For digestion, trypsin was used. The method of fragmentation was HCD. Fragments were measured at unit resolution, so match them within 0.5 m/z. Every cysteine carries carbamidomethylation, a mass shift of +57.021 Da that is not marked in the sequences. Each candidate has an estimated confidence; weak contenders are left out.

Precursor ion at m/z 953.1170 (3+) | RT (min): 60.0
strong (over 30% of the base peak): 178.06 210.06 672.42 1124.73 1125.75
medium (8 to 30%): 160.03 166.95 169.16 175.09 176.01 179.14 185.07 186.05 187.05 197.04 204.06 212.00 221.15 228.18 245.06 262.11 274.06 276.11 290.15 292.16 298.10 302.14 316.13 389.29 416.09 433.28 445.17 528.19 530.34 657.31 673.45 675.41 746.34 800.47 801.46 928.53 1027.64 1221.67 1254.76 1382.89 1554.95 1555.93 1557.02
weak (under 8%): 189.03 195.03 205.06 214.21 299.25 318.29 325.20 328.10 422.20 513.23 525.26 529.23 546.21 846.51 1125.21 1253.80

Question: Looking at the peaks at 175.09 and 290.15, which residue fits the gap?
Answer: The residue mass of aspartate (D) is 115.03, which matches the gap of 115.06.

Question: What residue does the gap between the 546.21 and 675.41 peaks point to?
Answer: Between the peaks lies a gap of 129.20, matching glutamate (E), for which the residue mass is 129.04.

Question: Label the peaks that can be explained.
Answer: 175.09 is y1 +R | 290.15 is y2 +D | 389.29 is y3 +V | 195.03 is y3++ | 672.42 is y6 +PSV | 800.47 is y7 +Q | 928.53 is y8 +Q | 1027.64 is y9 +V | 1124.73 is y10 +P | 1253.80 is y11 +E | 1382.89 is y12 +E | 1554.95 is y14 +TA | 316.13 is b3 +[Acetyl]-SAD | 445.17 is b4 +E | 546.21 is b5 +T | 675.41 is b6 +E | 746.34 is b7 +A | 298.10 is b3-H2O | 528.19 is b5-H2O | 657.31 is b6-H2O | 529.23 is b5-H2O isotope | 673.45 is y6 isotope | 1555.93 is y14 isotope

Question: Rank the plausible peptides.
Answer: [Acetyl]-SADETEAAASTQVTAEEPVQQPSVVDR (99%)

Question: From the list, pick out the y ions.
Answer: y1, y2, y3, y6, y7, y8, y9, y10, y11, y12 and y14.

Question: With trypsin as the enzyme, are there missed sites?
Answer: Missed sites: 0.

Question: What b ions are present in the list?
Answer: b3, b4, b5, b6 and b7.